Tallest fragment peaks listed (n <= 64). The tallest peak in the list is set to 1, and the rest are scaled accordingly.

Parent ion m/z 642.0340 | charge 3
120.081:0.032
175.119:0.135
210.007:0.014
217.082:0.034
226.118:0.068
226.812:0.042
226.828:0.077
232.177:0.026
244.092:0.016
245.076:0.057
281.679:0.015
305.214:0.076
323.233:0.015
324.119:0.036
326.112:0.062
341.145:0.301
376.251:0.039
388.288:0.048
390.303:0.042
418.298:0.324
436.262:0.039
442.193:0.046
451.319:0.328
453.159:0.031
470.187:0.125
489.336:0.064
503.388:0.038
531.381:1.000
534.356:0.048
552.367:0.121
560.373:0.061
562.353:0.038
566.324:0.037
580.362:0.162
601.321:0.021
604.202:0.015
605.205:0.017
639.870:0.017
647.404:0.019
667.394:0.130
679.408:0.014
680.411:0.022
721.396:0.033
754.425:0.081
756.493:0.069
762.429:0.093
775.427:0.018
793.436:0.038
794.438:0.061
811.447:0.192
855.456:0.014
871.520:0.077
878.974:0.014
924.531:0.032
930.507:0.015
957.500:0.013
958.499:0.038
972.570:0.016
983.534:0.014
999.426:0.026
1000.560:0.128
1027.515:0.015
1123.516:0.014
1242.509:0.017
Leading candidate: [+304.2071]-IIPQDELGSSEK[+304.2071] - confident, 99%
Chemical formula: C72[13C]14H144N16[15N]4O28; Error: -0.4 ppm; Intensity explained: 70%; Residues whose order the peaks leave open: P3-Q4
Fragment annotation:
120.081:0.032 = none
175.119:0.135 = none
210.007:0.014 = none
217.082:0.034 = internal SE
226.118:0.068 = internal PQ
226.812:0.042 = none
226.828:0.077 = none
232.177:0.026 = none
244.092:0.016 = internal QD
245.076:0.057 = internal DE
281.679:0.015 = y2-H2O²⁺
305.214:0.076 = cleaved tag
323.233:0.015 = none
324.119:0.036 = none
326.112:0.062 = none
341.145:0.301 = internal PQD
376.251:0.039 = none
388.288:0.048 = none
390.303:0.042 = a1
418.298:0.324 = b1
436.262:0.039 = none
442.193:0.046 = none
451.319:0.328 = y1
453.159:0.031 = none
470.187:0.125 = internal PQDE
489.336:0.064 = none
503.388:0.038 = a2
531.381:1.000 = b2
534.356:0.048 = none
552.367:0.121 = none
560.373:0.061 = none
562.353:0.038 = y2-H2O
566.324:0.037 = none
580.362:0.162 = y2
601.321:0.021 = none
604.202:0.015 = none
605.205:0.017 = none
639.870:0.017 = none
647.404:0.019 = none
667.394:0.130 = y3
679.408:0.014 = none
680.411:0.022 = none
721.396:0.033 = none
754.425:0.081 = y4
756.493:0.069 = b4
762.429:0.093 = none
775.427:0.018 = none
793.436:0.038 = y5-H2O
794.438:0.061 = none
811.447:0.192 = y5
855.456:0.014 = none
871.520:0.077 = b5
878.974:0.014 = none
924.531:0.032 = y6
930.507:0.015 = none
957.500:0.013 = none
958.499:0.038 = none
972.570:0.016 = a6
983.534:0.014 = b6-NH3
999.426:0.026 = none
1000.560:0.128 = b6
1027.515:0.015 = none
1123.516:0.014 = none
1242.509:0.017 = none

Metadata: The digestion used trypsin. Spectra were acquired on Orbitrap Fusion Lumos.